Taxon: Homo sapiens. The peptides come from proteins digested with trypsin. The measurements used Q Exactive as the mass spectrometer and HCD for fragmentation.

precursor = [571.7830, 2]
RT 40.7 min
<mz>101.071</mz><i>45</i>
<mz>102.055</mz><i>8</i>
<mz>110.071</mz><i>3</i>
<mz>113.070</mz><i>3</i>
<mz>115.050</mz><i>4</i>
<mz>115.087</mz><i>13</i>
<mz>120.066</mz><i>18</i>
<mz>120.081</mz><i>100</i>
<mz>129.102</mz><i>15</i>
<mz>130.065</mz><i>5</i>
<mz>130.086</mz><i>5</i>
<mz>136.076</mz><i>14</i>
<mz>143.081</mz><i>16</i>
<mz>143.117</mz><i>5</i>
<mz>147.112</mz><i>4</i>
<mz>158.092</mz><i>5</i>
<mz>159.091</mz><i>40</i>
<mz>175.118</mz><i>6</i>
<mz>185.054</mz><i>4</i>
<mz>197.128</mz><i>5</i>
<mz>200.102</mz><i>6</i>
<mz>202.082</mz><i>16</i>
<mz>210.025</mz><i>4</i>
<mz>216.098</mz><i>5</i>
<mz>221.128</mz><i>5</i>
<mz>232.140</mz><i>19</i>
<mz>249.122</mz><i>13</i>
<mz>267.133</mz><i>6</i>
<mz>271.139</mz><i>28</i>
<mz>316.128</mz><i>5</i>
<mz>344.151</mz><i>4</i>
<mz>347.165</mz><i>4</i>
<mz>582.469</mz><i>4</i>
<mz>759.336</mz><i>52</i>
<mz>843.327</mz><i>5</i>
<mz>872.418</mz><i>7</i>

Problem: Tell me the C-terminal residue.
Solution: Residue: arginine (R).

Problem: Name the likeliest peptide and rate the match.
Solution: AAQLPWEDGR (confidence 99%)

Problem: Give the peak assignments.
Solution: 101.071: imm Q | 102.055: imm E | 115.087: a2 | 143.081: b2 | 158.092: y1-NH3 | 159.091: imm W | 175.118: y1 | 232.140: y2 | 271.139: b3 | 347.165: y3 | 759.336: y6 | 872.418: y7